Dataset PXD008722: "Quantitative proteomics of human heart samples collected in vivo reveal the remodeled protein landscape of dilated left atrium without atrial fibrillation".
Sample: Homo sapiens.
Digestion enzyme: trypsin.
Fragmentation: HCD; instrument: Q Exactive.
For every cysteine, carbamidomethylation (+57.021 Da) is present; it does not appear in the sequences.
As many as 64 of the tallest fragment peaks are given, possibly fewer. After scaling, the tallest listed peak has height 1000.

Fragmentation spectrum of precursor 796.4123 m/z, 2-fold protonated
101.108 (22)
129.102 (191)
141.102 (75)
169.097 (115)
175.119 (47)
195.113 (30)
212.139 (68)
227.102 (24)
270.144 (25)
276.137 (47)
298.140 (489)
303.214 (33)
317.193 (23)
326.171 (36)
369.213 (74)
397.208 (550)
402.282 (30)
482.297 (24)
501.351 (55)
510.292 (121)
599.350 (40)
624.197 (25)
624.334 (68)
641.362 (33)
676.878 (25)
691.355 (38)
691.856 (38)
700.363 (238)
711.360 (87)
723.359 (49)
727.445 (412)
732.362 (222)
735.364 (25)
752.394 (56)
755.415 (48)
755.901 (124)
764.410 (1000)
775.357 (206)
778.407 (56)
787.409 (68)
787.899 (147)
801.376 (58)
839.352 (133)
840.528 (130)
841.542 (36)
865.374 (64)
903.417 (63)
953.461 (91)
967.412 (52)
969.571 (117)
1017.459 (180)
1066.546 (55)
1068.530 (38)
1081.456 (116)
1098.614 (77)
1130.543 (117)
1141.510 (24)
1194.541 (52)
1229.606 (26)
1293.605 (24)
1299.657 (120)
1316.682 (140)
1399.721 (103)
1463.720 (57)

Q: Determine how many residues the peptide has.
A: Peptide length = 12 residues.

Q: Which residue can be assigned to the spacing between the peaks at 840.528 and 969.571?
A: The match is glutamate (E): gap 129.043, residue mass 129.043.

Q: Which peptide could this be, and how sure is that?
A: KM[+15.9949]W[+31.9898]EELPEVVRK
Confidence in the match: fairly confident

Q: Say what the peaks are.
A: 101.108 = a1+, 129.102 = y1-H2O+, 212.139 = b2-CH4SO+, 276.137 = b2+, 303.214 = y2+, 326.171 = int PEV, 402.282 = y3+, 501.351 = y4+, 624.197 = int M[+15.9949]W[+31.9898]EE, 700.363 = y11-CH4SO++, 723.359 = b11++, 727.445 = y6+, 732.362 = y11++, 764.410 = precursor-CH4SO++, 787.409 = precursor-H2O++, 787.899 = precursor-NH3++, 801.376 = b6-CH4SO+, 840.528 = y7+, 865.374 = b6+, 969.571 = y8+, 1098.614 = y9+, 1299.657 = y10-NH3+, 1316.682 = y10+, 1399.721 = y11-CH4SO+, 1463.720 = y11+

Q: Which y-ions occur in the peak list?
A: y2, y3, y4, y6, y7, y8, y9, y10 and y11.

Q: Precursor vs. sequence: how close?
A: The m/z should be 796.4111 in theory, so the error is +1.5 ppm.

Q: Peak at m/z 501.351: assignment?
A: m/z 501.351 represents y4+, namely the last 4 residues (VVRK), charge 1+.